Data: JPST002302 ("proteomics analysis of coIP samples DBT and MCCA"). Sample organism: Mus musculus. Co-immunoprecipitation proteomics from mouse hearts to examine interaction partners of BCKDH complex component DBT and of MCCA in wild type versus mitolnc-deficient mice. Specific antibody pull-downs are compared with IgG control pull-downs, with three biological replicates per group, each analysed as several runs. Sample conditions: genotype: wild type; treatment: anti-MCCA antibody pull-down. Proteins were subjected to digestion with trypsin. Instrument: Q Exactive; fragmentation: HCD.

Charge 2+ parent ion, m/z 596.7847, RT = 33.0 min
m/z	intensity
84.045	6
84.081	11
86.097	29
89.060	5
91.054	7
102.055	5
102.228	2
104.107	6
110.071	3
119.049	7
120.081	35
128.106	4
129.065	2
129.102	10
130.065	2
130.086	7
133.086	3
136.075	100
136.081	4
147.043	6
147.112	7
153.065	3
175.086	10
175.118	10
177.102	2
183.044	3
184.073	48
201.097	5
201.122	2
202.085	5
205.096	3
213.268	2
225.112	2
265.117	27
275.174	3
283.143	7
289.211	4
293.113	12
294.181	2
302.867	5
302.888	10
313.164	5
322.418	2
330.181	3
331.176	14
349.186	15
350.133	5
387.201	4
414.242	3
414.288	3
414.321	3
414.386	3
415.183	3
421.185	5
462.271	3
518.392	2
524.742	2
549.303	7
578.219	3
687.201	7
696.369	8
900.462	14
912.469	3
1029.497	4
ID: YEGFFSLW[Oxidation]K [0.90]
Modifications: oxidation on W8
Observed mass: 1191.555 Da
Matched peaks:
84.045	6	E-H2O immonium
84.081	11	K-NH3 immonium
86.097	29	L/I immonium
89.060	5	?
91.054	7	?
102.055	5	E immonium
102.228	2	?
104.107	6	?
110.071	3	?
119.049	7	?
120.081	35	F immonium
128.106	4	?
129.065	2	?
129.102	10	y1-H2O
130.065	2	?
130.086	7	y1-NH3
133.086	3	?
136.075	100	Y immonium
136.081	4	?
147.043	6	?
147.112	7	y1
153.065	3	?
175.086	10	?
175.118	10	?
177.102	2	int. GF-CO
183.044	3	?
184.073	48	?
201.097	5	?
201.122	2	int. SL
202.085	5	?
205.096	3	int. GF
213.268	2	?
225.112	2	?
265.117	27	a2
275.174	3	?
283.143	7	?
289.211	4	?
293.113	12	b2
294.181	2	?
302.867	5	?
302.888	10	?
313.164	5	?
322.418	2	?
330.181	3	?
331.176	14	y2-H2O
349.186	15	y2
350.133	5	b3
387.201	4	?
414.242	3	?
414.288	3	?
414.321	3	?
414.386	3	?
415.183	3	?
421.185	5	?
462.271	3	y3
518.392	2	?
524.742	2	?
549.303	7	y4
578.219	3	?
687.201	7	?
696.369	8	y5
900.462	14	y7
912.469	3	?
1029.497	4	y8